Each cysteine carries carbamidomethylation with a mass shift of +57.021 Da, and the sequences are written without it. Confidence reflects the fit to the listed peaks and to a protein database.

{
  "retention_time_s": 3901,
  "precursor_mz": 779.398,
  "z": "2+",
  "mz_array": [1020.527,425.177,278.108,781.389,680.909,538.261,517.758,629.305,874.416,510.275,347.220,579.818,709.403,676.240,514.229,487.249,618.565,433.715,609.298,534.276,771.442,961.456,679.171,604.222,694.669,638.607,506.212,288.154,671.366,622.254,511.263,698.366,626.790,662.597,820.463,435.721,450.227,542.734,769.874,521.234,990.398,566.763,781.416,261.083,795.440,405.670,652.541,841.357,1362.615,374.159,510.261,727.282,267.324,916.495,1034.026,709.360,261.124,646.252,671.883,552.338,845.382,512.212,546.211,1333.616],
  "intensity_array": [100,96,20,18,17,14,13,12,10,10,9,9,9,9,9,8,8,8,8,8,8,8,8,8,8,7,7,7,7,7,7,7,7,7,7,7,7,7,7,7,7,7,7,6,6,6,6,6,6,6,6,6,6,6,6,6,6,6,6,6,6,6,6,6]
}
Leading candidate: no reliable match
Observed mass: 1556.781 Da

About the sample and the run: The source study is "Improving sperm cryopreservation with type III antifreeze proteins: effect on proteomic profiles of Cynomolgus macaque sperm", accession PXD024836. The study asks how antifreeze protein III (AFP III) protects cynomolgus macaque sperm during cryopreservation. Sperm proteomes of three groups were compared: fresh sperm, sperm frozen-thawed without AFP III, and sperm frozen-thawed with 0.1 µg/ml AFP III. Experimental condition: organism: Macaca fascicularis; material: sperm. The sample was digested using trypsin. The mass spectrometer used for acquisition was timsTOF Pro.